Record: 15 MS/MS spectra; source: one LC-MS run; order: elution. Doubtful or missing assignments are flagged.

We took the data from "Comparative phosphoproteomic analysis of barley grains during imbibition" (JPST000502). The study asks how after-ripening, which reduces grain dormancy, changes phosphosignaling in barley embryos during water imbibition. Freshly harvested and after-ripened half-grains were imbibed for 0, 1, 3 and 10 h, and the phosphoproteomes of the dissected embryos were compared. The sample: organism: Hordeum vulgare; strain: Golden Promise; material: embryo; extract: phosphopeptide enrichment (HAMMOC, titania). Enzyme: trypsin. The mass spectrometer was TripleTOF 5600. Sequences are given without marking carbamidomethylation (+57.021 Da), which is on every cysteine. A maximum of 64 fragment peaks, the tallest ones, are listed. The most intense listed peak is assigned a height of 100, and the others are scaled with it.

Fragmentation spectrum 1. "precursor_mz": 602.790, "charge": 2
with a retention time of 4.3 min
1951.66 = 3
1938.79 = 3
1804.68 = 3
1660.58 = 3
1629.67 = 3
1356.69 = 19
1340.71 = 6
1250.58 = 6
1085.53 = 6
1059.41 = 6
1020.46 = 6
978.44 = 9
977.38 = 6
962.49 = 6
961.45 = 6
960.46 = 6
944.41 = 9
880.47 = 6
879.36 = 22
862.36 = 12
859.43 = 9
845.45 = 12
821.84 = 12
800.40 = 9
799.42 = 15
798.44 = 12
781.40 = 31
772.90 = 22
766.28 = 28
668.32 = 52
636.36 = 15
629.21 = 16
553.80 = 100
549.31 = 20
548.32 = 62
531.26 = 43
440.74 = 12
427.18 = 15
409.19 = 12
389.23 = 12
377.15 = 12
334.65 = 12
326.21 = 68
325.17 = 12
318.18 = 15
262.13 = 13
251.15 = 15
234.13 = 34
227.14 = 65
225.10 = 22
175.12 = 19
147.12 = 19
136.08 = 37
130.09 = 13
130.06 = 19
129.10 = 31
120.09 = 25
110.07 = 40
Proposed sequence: [+42.0106]-ALVLHS[+79.9663]GSGNK
Conf.: 80%
Other possibilities: [+42.0106]-ALVLHSGS[+79.9663]GNK (prob. 15%)
Too few site-determining ions to place the modification firmly.
Marked peaks, taking the likeliest candidate: {"147.12": "y1", "318.18": "y3", "766.28": "y7", "879.36": "y8", "978.44": "y9", "227.14": "b2", "326.21": "b3", "944.41": "b9", "129.10": "y1-H2O", "130.09": "y1-NH3", "531.26": "y6-H3PO4", "668.32": "y7-H3PO4", "334.65": "y7-H3PO4^2", "781.40": "y8-H3PO4", "862.36": "y8-NH3", "880.47": "y9-H3PO4", "440.74": "y9-H3PO4^2", "553.80": "p-H3PO4^2", "251.15": "internal LH", "110.07": "Imm-H"}

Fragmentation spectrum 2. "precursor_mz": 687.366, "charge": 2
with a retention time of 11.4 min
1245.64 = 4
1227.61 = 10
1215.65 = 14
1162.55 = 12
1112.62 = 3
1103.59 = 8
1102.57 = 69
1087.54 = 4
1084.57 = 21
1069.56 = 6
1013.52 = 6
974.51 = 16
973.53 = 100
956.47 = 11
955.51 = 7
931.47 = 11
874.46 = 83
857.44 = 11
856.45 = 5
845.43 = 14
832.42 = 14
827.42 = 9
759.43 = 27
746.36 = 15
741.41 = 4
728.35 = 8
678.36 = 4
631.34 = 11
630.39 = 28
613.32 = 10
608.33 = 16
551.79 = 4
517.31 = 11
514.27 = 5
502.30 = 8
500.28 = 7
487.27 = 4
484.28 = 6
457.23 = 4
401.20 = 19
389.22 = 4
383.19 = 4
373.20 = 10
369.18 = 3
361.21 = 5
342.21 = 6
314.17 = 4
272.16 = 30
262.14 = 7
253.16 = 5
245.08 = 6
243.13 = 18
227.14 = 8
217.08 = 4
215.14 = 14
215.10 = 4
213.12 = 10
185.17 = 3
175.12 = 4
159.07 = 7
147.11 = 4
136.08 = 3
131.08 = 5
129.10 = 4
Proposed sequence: SALEVDEIRVDK
Conf.: 99%
Marked peaks: {"147.11": "y1", "262.14": "y2", "361.21": "y3", "517.31": "y4", "630.39": "y5", "759.43": "y6", "874.46": "y7", "973.53": "y8", "487.27": "y8^2", "1102.57": "y9", "551.79": "y9^2", "1215.65": "y10", "608.33": "y10^2", "159.07": "b2", "272.16": "b3", "401.20": "b4", "500.28": "b5", "1013.52": "b9", "1227.61": "b11", "741.41": "y6-H2O", "856.45": "y7-H2O", "955.51": "y8-H2O", "1084.57": "y9-H2O", "383.19": "b4-H2O", "131.08": "a2", "373.20": "a4", "678.36": "p-H2O^2", "215.10": "internal VD", "215.14": "internal LE-CO", "217.08": "internal DE-CO", "243.13": "internal LE", "245.08": "internal DE", "457.23": "internal LEVD", "484.28": "internal IRVD"}

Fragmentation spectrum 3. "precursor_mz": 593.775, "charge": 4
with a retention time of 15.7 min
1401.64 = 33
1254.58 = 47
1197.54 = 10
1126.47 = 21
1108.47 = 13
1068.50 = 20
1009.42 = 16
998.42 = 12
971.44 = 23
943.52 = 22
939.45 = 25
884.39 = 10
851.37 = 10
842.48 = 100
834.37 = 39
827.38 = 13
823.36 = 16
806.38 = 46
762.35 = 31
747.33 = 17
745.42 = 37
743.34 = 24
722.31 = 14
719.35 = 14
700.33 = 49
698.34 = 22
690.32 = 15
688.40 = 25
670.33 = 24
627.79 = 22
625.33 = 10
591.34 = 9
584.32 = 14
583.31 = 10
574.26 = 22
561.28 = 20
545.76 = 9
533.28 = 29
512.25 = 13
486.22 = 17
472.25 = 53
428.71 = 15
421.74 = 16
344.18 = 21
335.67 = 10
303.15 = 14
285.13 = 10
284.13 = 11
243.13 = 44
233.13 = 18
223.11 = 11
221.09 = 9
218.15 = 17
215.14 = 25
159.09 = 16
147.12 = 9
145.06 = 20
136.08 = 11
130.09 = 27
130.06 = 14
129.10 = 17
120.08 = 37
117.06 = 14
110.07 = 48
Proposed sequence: SGESGRPYHFGEESYREWAK
Conf.: 99%
Marked peaks: {"147.12": "y1", "218.15": "y2", "1068.50": "y8", "1197.54": "y9", "1254.58": "y10", "627.79": "y10^2", "1401.64": "y11", "700.33": "y17^3", "743.34": "y18^3", "762.35": "y19^3", "145.06": "b2", "574.26": "b6", "834.37": "b8", "971.44": "b9", "486.22": "b9^2", "129.10": "y1-H2O", "130.09": "y1-NH3", "117.06": "a2", "806.38": "a8", "110.07": "Imm-H", "120.08": "Imm-F", "136.08": "Imm-Y"}

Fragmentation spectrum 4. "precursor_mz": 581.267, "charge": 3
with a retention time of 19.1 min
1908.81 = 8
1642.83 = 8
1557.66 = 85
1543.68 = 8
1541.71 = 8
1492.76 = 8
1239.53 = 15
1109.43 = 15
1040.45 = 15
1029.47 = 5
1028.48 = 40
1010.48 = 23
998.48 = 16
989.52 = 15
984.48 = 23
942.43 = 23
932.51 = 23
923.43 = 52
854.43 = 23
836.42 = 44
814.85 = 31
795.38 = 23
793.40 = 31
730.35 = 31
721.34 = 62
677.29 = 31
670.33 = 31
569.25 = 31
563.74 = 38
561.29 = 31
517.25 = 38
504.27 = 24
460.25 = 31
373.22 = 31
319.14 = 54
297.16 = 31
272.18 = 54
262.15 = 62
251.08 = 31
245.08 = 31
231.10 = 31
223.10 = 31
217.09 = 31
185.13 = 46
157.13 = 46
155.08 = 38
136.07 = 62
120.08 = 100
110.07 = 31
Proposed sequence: LAGFNLSS[+79.9663]SSHTSTPR
Conf.: 35%
Other possibilities: LAGFNLSSS[+79.9663]SHTSTPR (prob. 25%); LAGFNLSSSS[+79.9663]HTSTPR (prob. 25%); LAGFNLS[+79.9663]SSSHTSTPR (prob. 15%)
Too few site-determining ions to place the modification firmly.
Marked peaks, taking the likeliest candidate: {"373.22": "y3", "460.25": "y4", "561.29": "y5", "1239.53": "y11", "677.29": "y12^2", "1557.66": "y14", "814.85": "y15^2", "185.13": "b2", "1028.48": "y10-H3PO4", "1109.43": "y10-NH3", "730.35": "y14-H3PO4^2", "157.13": "a2", "319.14": "internal GFN", "110.07": "Imm-H"}

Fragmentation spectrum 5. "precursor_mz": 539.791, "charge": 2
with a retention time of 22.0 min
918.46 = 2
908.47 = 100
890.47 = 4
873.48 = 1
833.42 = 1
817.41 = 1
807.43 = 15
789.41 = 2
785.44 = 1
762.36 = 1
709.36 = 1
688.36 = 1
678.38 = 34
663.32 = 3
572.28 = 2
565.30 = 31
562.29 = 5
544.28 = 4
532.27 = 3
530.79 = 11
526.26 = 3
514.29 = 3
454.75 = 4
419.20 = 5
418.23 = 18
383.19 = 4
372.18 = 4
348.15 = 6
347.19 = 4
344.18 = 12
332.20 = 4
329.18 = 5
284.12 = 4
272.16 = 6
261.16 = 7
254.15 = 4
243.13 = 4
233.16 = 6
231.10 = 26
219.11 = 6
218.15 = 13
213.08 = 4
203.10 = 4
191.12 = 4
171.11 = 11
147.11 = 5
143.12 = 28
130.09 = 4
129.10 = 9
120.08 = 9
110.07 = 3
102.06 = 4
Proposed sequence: AVTEIFAEAK
Conf.: 99%
Marked peaks: {"147.11": "y1", "218.15": "y2", "347.19": "y3", "418.23": "y4", "565.30": "y5", "678.38": "y6", "807.43": "y7", "908.47": "y8", "454.75": "y8^2", "171.11": "b2", "272.16": "b3", "514.29": "b5", "129.10": "y1-H2O", "130.09": "y1-NH3", "329.18": "y3-H2O", "789.41": "y7-H2O", "890.47": "y8-H2O", "254.15": "b3-H2O", "383.19": "b4-H2O", "143.12": "a2", "530.79": "p-H2O^2", "191.12": "internal FA-CO", "219.11": "internal FA", "231.10": "internal TE", "243.13": "internal EI", "332.20": "internal IFA", "344.18": "internal TEI", "348.15": "internal FAE"}

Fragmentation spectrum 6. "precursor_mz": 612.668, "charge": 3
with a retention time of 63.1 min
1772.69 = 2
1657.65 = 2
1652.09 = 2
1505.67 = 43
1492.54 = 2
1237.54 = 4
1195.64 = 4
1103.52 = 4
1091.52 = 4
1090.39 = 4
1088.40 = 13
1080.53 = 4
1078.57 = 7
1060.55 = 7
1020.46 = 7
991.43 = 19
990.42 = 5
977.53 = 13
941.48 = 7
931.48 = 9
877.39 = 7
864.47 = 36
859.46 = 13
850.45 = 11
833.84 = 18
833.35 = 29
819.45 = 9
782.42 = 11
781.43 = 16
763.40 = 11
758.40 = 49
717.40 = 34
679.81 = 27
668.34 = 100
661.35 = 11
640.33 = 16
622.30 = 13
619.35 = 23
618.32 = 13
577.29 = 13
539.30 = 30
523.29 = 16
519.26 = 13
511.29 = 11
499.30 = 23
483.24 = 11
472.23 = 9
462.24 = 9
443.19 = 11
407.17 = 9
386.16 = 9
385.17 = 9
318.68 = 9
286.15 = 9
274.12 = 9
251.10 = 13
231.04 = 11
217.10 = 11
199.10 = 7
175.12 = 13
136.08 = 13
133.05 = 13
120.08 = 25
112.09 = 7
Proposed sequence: GGKFEVVFITPTGEQVK
Conf.: 90%
Marked peaks: {"661.35": "y6", "758.40": "y7", "859.46": "y8", "519.26": "b5", "618.32": "b6", "717.40": "b7", "864.47": "b8", "977.53": "b9", "1078.57": "b10", "120.08": "Imm-F"}

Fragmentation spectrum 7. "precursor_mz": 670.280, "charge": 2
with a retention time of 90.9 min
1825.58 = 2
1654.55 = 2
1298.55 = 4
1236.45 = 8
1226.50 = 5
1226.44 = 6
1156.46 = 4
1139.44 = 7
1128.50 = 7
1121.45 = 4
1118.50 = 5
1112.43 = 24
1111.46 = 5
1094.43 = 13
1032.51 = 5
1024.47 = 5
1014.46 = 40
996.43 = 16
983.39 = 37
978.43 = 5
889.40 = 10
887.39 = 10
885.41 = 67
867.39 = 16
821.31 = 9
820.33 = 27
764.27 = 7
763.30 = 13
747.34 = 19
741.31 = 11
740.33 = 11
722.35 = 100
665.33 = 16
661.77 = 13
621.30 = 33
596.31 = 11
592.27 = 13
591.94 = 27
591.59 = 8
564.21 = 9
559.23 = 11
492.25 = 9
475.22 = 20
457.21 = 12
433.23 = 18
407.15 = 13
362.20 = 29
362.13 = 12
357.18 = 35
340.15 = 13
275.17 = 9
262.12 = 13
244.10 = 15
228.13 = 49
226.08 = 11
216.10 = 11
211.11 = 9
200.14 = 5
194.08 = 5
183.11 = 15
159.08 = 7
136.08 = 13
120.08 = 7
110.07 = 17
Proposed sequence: LNEYGS[+79.9663]YASQK
Conf.: 99%
Marked peaks: {"275.17": "y2", "362.20": "y3", "433.23": "y4", "596.31": "y5", "763.30": "y6", "820.33": "y7", "983.39": "y8", "1112.43": "y9", "228.13": "b2", "357.18": "b3", "665.33": "y6-H3PO4", "722.35": "y7-H3PO4", "885.41": "y8-H3PO4", "1014.46": "y9-H3PO4", "1094.43": "y9-H2O", "1128.50": "y10-H3PO4", "211.11": "b2-NH3", "340.15": "b3-NH3", "200.14": "a2", "621.30": "p-H3PO4^2", "661.77": "p-NH3^2", "136.08": "Imm-Y"}

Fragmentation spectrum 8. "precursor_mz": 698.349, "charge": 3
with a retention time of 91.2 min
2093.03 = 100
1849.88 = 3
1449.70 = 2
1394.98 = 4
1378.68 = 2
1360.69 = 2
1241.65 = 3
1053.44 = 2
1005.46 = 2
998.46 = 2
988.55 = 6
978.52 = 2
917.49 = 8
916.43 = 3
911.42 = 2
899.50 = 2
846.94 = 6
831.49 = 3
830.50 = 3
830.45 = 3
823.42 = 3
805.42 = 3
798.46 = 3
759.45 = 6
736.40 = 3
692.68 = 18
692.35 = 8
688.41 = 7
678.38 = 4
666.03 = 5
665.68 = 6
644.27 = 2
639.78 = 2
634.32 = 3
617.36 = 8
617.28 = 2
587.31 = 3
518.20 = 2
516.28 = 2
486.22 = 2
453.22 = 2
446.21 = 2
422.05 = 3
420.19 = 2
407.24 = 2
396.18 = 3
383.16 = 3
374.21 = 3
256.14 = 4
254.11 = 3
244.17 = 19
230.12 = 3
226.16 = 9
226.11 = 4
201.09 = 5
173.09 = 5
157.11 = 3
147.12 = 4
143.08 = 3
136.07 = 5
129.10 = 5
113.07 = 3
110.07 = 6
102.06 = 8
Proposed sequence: EAAEPKKS[+79.9663]PSASAAAPLYPK
Conf.: 80%
Other possibilities: EAAEPKKSPS[+79.9663]ASAAAPLYPK (prob. 15%)
Too few site-determining ions to place the modification firmly.
Marked peaks, taking the likeliest candidate: {"147.12": "y1", "244.17": "y2", "617.36": "y5", "688.41": "y6", "759.45": "y7", "917.49": "y9", "988.55": "y10", "846.94": "y16^2", "201.09": "b2", "1849.88": "b18", "129.10": "y1-H2O", "226.16": "y2-H2O", "899.50": "y9-H2O", "1241.65": "y13-H3PO4", "1449.70": "y14-H2O", "254.11": "b3-H2O", "383.16": "b4-H2O", "736.40": "b7-H2O", "823.42": "b8-H3PO4", "1378.68": "b15-H3PO4", "916.43": "b18-H2O^2", "102.06": "a1", "173.09": "a2", "692.35": "p-H2O^3", "692.68": "p-NH3^3", "2093.03": "p", "230.12": "internal ASA", "136.07": "Imm-Y"}

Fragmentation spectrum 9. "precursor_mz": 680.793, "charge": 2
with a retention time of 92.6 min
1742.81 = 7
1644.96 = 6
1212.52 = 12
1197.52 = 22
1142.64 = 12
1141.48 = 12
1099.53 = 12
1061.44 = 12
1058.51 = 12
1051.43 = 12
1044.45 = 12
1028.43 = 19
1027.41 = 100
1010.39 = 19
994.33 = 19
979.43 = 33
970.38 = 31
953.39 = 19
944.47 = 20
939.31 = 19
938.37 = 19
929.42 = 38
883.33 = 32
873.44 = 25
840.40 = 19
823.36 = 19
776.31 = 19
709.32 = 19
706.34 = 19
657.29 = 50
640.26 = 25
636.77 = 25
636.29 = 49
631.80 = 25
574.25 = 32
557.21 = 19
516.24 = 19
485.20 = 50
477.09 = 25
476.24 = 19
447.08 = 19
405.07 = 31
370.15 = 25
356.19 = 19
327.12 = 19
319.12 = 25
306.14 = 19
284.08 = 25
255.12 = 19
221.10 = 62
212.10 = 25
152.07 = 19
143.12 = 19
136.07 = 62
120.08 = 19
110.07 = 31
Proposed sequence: YGIGSKT[+79.9663]PSANDA
Conf.: 75%
Other possibilities: YGIGS[+79.9663]KTPSANDA (prob. 15%)
Too few site-determining ions to place the modification firmly.
Marked peaks, taking the likeliest candidate: {"574.25": "y6", "970.38": "y9", "1027.41": "y10", "1197.52": "y12", "221.10": "b2", "557.21": "y6-NH3", "657.29": "y7-H3PO4", "929.42": "y10-H3PO4", "1010.39": "y10-NH3", "1099.53": "y12-H3PO4", "873.44": "b9-H3PO4", "953.39": "b9-H2O", "944.47": "b10-H3PO4", "1058.51": "b11-H3PO4", "631.80": "p-H3PO4^2", "485.20": "internal PSAND", "136.07": "Imm-Y"}

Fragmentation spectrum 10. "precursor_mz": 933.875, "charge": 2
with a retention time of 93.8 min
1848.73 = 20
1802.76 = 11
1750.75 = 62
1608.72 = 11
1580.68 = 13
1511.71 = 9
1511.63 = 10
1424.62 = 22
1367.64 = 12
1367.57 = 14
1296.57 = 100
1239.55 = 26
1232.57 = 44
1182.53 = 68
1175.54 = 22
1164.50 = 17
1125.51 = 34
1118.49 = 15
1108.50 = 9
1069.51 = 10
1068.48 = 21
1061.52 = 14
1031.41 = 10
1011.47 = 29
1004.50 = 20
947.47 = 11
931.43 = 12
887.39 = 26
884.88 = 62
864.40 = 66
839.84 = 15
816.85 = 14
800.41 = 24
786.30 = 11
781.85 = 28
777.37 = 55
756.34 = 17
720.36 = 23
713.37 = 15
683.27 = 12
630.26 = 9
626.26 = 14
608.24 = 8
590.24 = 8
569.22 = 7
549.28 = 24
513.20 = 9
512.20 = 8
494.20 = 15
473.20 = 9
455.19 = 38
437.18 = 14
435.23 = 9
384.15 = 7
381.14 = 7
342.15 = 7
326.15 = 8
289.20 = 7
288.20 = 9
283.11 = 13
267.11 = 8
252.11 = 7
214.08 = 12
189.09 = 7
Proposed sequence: TSSS[+79.9663]GAGGGGGFSGGNNM[+15.9949]LR
Conf.: 50%
Other possibilities: TSS[+79.9663]SGAGGGGGFSGGNNM[+15.9949]LR (prob. 40%)
Too few site-determining ions to place the modification firmly.
Marked peaks, taking the likeliest candidate: {"288.20": "y2", "435.23": "y3", "549.28": "y4", "720.36": "y6", "777.37": "y7", "864.40": "y8", "1011.47": "y9", "1068.48": "y10", "1125.51": "y11", "1182.53": "y12", "1239.55": "y13", "1296.57": "y14", "1424.62": "y16", "839.84": "y18^2", "189.09": "b2", "713.37": "y7-CH4SO", "947.47": "y9-CH4SO", "1061.52": "y11-CH4SO", "1108.50": "y11-NH3", "1164.50": "y12-H2O", "1580.68": "y18-H3PO4", "473.20": "b6-H3PO4", "884.88": "p-H3PO4^2"}

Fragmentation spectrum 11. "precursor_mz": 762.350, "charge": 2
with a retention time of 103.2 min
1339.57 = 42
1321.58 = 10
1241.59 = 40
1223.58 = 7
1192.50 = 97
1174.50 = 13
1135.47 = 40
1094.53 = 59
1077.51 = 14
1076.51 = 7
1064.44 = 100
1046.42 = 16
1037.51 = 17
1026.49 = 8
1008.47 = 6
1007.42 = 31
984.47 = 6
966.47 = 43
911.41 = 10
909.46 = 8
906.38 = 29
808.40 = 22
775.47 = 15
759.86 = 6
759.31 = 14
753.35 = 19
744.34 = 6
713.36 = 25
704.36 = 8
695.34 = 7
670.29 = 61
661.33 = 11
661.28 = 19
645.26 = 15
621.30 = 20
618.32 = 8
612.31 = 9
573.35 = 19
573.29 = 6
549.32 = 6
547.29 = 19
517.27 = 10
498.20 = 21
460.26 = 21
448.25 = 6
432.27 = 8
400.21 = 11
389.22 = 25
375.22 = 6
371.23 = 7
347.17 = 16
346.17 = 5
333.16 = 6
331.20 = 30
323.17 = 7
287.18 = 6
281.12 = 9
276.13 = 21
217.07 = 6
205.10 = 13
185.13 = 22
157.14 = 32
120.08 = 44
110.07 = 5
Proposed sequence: AIFGAGTFNFS[+79.9663]PSK
Conf.: 80%
Other possibilities: AIFGAGTFNFSPS[+79.9663]K (prob. 15%)
Too few site-determining ions to place the modification firmly.
Marked peaks, taking the likeliest candidate: {"331.20": "y3", "498.20": "y4", "645.26": "y5", "759.31": "y6", "906.38": "y7", "1007.42": "y8", "1064.44": "y9", "1135.47": "y10", "1192.50": "y11", "1339.57": "y12", "670.29": "y12^2", "185.13": "b2", "389.22": "b4", "460.26": "b5", "517.27": "b6", "618.32": "b7", "1026.49": "b10", "400.21": "y4-H3PO4", "547.29": "y5-H3PO4", "661.33": "y6-H3PO4", "808.40": "y7-H3PO4", "909.46": "y8-H3PO4", "966.47": "y9-H3PO4", "1046.42": "y9-H2O", "1037.51": "y10-H3PO4", "1094.53": "y11-H3PO4", "1174.50": "y11-H2O", "1241.59": "y12-H3PO4", "1321.58": "y12-H2O", "621.30": "y12-H3PO4^2", "661.28": "y12-H2O^2", "157.14": "a2", "713.36": "p-H3PO4^2", "753.35": "p-H2O^2", "205.10": "internal FG", "276.13": "internal FGA", "333.16": "internal FGAG", "120.08": "Imm-F"}

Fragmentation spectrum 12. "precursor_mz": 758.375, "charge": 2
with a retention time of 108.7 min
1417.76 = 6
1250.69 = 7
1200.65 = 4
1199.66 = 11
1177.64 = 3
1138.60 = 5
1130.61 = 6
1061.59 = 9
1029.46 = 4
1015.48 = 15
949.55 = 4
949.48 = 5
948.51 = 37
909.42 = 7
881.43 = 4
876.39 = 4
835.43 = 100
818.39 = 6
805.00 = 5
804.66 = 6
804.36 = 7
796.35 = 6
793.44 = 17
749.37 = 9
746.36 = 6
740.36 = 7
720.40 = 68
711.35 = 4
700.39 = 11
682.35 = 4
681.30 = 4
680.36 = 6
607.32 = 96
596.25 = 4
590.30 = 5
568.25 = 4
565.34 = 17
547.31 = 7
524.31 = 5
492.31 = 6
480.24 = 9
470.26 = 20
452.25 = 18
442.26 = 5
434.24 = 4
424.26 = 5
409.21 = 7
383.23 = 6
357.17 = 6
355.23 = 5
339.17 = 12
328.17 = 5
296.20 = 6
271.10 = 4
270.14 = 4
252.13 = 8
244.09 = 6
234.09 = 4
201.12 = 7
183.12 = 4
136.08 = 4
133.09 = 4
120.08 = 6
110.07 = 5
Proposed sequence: LSSS[+79.9663]LIDLPTFSR
Conf.: 70%
Other possibilities: LSS[+79.9663]SLIDLPTFSR (prob. 25%)
Too few site-determining ions to place the modification firmly.
Marked peaks, taking the likeliest candidate: {"409.21": "y3", "607.32": "y5", "720.40": "y6", "835.43": "y7", "948.51": "y8", "1061.59": "y9", "201.12": "b2", "568.25": "b5", "796.35": "b7", "909.42": "b8", "590.30": "y5-NH3", "818.39": "y7-NH3", "1130.61": "y10-H3PO4", "183.12": "b2-H2O", "270.14": "b3-H2O", "357.17": "b4-H3PO4", "470.26": "b5-H3PO4", "749.37": "p-H2O^2", "120.08": "Imm-F"}

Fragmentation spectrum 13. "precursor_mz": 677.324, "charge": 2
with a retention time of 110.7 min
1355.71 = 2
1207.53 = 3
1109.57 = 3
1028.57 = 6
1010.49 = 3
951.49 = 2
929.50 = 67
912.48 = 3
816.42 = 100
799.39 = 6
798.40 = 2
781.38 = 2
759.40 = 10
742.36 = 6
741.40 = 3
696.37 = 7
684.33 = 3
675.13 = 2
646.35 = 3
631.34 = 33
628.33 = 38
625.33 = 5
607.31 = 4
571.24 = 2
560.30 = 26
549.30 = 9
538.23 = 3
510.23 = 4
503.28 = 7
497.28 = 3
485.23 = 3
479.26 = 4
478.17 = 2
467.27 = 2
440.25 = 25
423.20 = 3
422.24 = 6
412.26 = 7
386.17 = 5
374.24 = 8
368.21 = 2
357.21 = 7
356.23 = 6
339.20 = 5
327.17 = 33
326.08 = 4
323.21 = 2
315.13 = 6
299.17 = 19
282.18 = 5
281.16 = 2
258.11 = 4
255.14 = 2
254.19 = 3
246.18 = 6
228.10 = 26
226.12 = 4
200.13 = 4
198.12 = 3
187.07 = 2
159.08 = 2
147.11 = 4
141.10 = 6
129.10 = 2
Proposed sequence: TGS[+79.9663]VLGQAGEQVK
Conf.: 95%
Other possibilities: T[+79.9663]GSVLGQAGEQVK (prob. 5%)
Too few site-determining ions to place the modification firmly.
Marked peaks, taking the likeliest candidate: {"147.11": "y1", "246.18": "y2", "374.24": "y3", "503.28": "y4", "560.30": "y5", "631.34": "y6", "759.40": "y7", "816.42": "y8", "929.50": "y9", "1028.57": "y10", "326.08": "b3", "538.23": "b5", "1207.53": "b12", "129.10": "y1-H2O", "356.23": "y3-H2O", "357.21": "y3-NH3", "742.36": "y7-NH3", "798.40": "y8-H2O", "799.39": "y8-NH3", "912.48": "y9-NH3", "549.30": "y11-H3PO4^2", "228.10": "b3-H3PO4", "327.17": "b4-H3PO4", "440.25": "b5-H3PO4", "497.28": "b6-H3PO4", "625.33": "b7-H3PO4", "696.37": "b8-H3PO4", "1010.49": "b11-H3PO4", "1109.57": "b12-H3PO4", "510.23": "a5", "628.33": "p-H3PO4^2", "187.07": "internal GE", "299.17": "internal LGQ", "315.13": "internal GEQ", "386.17": "internal QAGE"}

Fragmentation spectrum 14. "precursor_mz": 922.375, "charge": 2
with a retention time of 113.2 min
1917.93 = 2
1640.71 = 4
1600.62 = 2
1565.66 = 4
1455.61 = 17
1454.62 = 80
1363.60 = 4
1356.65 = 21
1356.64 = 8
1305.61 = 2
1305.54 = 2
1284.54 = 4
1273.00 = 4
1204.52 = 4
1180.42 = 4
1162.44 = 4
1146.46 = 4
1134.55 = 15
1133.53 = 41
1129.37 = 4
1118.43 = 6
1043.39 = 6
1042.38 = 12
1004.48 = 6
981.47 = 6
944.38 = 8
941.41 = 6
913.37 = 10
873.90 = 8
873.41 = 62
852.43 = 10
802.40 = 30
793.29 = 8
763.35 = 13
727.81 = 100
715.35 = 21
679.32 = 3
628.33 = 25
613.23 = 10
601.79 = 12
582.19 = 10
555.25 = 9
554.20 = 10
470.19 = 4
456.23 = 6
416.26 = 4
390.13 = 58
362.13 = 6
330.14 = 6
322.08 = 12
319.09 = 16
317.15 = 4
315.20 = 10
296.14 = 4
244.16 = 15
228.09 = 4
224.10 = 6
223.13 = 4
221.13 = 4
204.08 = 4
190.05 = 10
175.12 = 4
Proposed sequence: [+42.0106]-M[+15.9949]EAPGS[+79.9663]PYASSPDTAPK
Conf.: 99%
Marked peaks: {"244.16": "y2", "315.20": "y3", "416.26": "y4", "628.33": "y6", "715.35": "y7", "802.40": "y8", "873.41": "y9", "1133.53": "y11", "1454.62": "y14", "727.81": "y14^2", "763.35": "y15^2", "190.05": "b1", "319.09": "b2", "390.13": "b3", "1042.38": "b9", "1129.37": "b10", "601.79": "y12-H3PO4^2", "1356.65": "y14-H3PO4", "613.23": "b6-H3PO4", "944.38": "b9-H3PO4", "1118.43": "b11-H3PO4", "362.13": "a3", "913.37": "p-H2O^2", "322.08": "internal PGS[+79.9663]", "582.19": "internal PGS[+79.9663]PY"}

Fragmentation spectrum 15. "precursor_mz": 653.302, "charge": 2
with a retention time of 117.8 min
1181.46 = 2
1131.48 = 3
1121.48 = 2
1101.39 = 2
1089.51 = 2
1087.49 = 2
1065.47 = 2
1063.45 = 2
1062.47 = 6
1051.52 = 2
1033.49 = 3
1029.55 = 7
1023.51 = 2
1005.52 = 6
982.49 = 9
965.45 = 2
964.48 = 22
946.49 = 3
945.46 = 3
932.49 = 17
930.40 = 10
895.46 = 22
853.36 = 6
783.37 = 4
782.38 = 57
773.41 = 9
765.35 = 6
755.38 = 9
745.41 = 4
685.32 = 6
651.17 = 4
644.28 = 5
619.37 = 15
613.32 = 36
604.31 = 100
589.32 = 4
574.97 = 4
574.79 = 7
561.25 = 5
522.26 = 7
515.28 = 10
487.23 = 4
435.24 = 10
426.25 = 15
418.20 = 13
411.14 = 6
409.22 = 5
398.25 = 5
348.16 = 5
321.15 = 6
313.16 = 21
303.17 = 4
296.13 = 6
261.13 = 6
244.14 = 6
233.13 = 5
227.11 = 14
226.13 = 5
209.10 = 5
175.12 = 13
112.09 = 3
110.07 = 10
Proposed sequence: SRS[+79.9663]LPYSPYR
Conf.: 99%
Marked peaks: {"175.12": "y1", "435.24": "y3", "522.26": "y4", "685.32": "y5", "782.38": "y6", "895.46": "y7", "1062.47": "y8", "244.14": "b2", "411.14": "b3", "1131.48": "b9", "321.15": "y2-NH3", "765.35": "y6-NH3", "964.48": "y8-H3PO4", "226.13": "b2-H2O", "227.11": "b2-NH3", "313.16": "b3-H3PO4", "426.25": "b4-H3PO4", "773.41": "b7-H3PO4", "853.36": "b7-H2O", "1033.49": "b9-H3PO4", "604.31": "p-H3PO4^2", "112.09": "Imm-R-NH3"}